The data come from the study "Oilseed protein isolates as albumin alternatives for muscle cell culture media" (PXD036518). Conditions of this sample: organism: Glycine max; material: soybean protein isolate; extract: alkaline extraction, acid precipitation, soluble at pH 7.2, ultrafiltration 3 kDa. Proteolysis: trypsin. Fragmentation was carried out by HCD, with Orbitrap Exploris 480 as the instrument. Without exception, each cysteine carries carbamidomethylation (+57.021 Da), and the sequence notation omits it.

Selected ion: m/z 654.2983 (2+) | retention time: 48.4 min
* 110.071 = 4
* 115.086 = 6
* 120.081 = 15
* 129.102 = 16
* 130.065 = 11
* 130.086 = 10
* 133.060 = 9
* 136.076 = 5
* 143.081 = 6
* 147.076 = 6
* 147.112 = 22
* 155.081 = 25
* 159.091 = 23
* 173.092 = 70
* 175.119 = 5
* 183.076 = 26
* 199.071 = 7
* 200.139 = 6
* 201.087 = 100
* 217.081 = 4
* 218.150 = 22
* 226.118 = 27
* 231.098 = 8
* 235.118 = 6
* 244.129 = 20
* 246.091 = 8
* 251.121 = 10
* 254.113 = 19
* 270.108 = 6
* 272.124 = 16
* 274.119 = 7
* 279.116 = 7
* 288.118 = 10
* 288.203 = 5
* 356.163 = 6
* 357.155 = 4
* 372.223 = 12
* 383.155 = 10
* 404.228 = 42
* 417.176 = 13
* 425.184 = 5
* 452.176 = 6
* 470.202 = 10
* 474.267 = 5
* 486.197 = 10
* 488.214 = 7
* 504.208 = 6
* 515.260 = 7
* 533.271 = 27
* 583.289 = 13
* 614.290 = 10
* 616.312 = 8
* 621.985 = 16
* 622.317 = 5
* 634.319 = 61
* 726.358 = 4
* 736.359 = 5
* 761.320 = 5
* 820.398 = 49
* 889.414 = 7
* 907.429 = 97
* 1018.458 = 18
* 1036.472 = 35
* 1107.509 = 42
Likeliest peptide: EAAESWTEWAK
Probability: 99%
Next best: none close
Mods: none | Chemical formula: C59H82N14O20 | Monoisotopic mass: 1306.5830 Da | Precursor mass error: -0.7 ppm | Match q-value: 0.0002 | Precursor neutral mass: 1306.582 Da
Peak annotations: 115.09 (internal AA-CO); 129.10 (y1-H2O); 130.09 (y1-NH3); 143.08 (internal AA); 147.11 (y1); 159.09 (immonium W); 173.09 (a2); 183.08 (b2-H2O); 199.07 (internal ES-H2O); 200.14 (y2-H2O); 201.09 (b2); 217.08 (internal ES); 218.15 (y2); 231.10 (internal TE); 244.13 (a3); 254.11 (b3-H2O); 270.11 (internal AES-H2O); 272.12 (b3); 274.12 (internal SW); 288.12 (internal AES); 383.16 (b4-H2O); 404.23 (y3); 417.18 (internal WTE); 488.21 (internal TEWA); 504.21 (internal ESWT); 515.26 (y4-H2O); 533.27 (y4); 616.31 (y5-H2O); 634.32 (y5); 820.40 (y6); 889.41 (y7-H2O); 907.43 (y7); 1018.46 (y8-H2O); 1036.47 (y8); 1107.51 (y9)